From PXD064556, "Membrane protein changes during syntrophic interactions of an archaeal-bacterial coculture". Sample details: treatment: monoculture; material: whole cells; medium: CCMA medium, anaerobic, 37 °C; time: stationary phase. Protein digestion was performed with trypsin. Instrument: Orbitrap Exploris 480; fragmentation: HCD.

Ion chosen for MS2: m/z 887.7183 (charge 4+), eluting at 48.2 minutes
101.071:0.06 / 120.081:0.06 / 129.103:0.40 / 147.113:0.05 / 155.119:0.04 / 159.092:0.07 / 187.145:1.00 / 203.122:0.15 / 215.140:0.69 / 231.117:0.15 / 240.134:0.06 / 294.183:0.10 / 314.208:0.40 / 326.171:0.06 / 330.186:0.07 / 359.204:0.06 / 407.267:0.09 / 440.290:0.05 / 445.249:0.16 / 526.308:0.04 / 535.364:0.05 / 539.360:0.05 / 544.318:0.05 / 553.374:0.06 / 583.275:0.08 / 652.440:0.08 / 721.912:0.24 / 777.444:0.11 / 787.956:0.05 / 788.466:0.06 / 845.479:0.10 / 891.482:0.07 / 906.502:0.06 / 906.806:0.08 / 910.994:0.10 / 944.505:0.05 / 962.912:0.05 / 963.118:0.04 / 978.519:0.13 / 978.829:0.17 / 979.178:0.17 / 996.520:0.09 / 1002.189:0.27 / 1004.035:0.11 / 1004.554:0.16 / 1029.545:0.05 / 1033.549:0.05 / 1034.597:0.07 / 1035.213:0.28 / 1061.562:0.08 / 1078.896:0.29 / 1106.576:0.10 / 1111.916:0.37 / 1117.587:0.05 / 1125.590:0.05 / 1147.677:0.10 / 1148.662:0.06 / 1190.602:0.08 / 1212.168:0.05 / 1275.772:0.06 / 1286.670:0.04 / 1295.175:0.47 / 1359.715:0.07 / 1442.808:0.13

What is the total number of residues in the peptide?
30 residues in total.

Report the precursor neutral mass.
3546.844 Da, the result of (m/z minus 1.00728) times 4.

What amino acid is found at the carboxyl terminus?
K, that is, lysine.

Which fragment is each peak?
147.113 → y1 +K
294.183 → y2 +F
407.267 → y3 +I
535.364 → y4 +K
1034.597 → y8
1147.677 → y9 +L
1275.772 → y10 +K
787.956 → y13(2+) +EAV
845.479 → y14(2+) +D
910.994 → y15(2+) +M
1004.035 → y16(2+) +W
1061.562 → y17(2+) +D
1125.590 → y18(2+) +Q
1295.175 → y21(2+) +PIE
978.519 → y24(3+) +SEK
1002.189 → y25(3+) +A
1035.213 → y26(3+) +V
1078.896 → y27(3+) +M
1111.916 → y28(3+) +V
215.140 → b2 +TI
314.208 → b3 +V
445.249 → b4 +M
544.318 → b5 +V
129.103 → y1-18
1286.670 → y21-17(2+)
526.308 → b5-18
187.145 → a2
203.122 → int. VM-28
231.117 → int. VM
330.186 → int. VMV
583.275 → int. PIEQD
101.071 → imm Q
120.081 → imm F
159.092 → imm W

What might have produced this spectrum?
TIVMVASEKPIEQDWMDEAVKLQEELKIFK
Estimated confidence: firm
Other candidates: none
Probable second peptide in the scan: GVIGLIVPQEDLPYTEDGVIPDLIINPHAIPSR [z=4] - y3 359.204, b5 440.290, b6 553.374, b7 652.440, y7 777.444, y8 891.482